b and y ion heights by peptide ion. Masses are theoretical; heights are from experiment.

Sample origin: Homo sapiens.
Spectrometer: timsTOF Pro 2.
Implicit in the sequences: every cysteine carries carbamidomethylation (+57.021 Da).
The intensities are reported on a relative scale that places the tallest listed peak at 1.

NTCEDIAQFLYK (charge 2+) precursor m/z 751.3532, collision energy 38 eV
[310.176,0.765] y_2
[376.129,0.380] b_3
[423.260,0.486] y_3
[505.171,0.324] b_4
[570.329,0.419] y_4
[620.198,0.553] b_5
[698.387,0.989] y_5
[733.282,0.469] b_6
[769.424,0.659] y_6
[882.508,1.000] y_7
[997.535,0.760] y_8
[1126.578,0.313] y_9
[1192.530,0.318] b_10
[1286.609,0.246] y_10

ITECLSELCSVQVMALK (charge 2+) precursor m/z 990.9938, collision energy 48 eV
[331.234,0.536] y_3
[504.212,1.000] b_4
[617.296,0.600] b_5
[689.401,0.777] y_6
[704.328,0.509] b_6
[833.371,0.536] b_7
[875.502,0.327] y_8
[946.455,0.563] b_8
[1035.533,0.304] y_9
[1148.617,0.627] y_10
[1277.659,0.304] y_11
[1364.691,0.336] y_12

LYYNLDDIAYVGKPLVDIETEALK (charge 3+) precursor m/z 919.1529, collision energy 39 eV
[331.234,0.639] y_3
[554.261,0.594] b_4
[803.451,0.692] y_7
[918.478,1.000] y_8
[919.490,0.444] b_16(2+)
[987.543,0.526] y_18(2+)
[1045.057,0.624] y_19(2+)
[1101.599,0.722] y_20(2+)
[1158.620,0.722] y_21(2+)
[1240.152,0.947] y_22(2+)
[1248.631,0.639] b_22(2+)

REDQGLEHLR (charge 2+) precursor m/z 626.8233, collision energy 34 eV
[288.203,0.634] y_2
[401.178,0.946] b_3
[425.262,0.893] y_3
[529.237,0.328] b_4
[586.258,0.274] b_5
[667.389,0.333] y_5
[699.342,0.430] b_6
[724.410,0.683] y_6
[828.385,1.000] b_7
[852.469,0.667] y_7
[965.444,0.280] b_8
[1078.528,0.538] b_9
[1096.538,0.204] y_9

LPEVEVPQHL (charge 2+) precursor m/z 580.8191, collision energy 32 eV
[340.187,0.625] b_3
[439.255,0.364] b_4
[494.272,0.755] y_4
[568.298,0.598] b_5
[593.341,0.168] y_5
[667.366,0.283] b_6
[722.383,1.000] y_6
[821.452,0.163] y_7
[892.477,0.353] b_8
[950.494,0.451] y_8
[1047.547,0.511] y_9

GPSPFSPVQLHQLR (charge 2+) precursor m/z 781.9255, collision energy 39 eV
[339.166,0.377] b_4
[416.262,0.512] y_3
[486.235,0.377] b_5
[553.320,0.246] y_4
[573.267,0.184] b_6
[666.405,0.242] y_5
[769.388,0.148] b_8
[794.463,0.229] y_6
[990.584,0.459] y_8
[1010.531,0.287] b_10
[1077.616,1.000] y_9
[1224.685,0.045] y_10
[1321.738,0.094] y_11
[1408.770,0.299] y_12

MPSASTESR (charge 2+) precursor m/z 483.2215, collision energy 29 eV
[262.151,0.680] y_2
[391.194,1.000] y_3
[575.249,0.251] b_6
[579.273,0.433] y_5
[650.310,0.364] y_6
[737.342,0.688] y_7
[834.395,0.364] y_8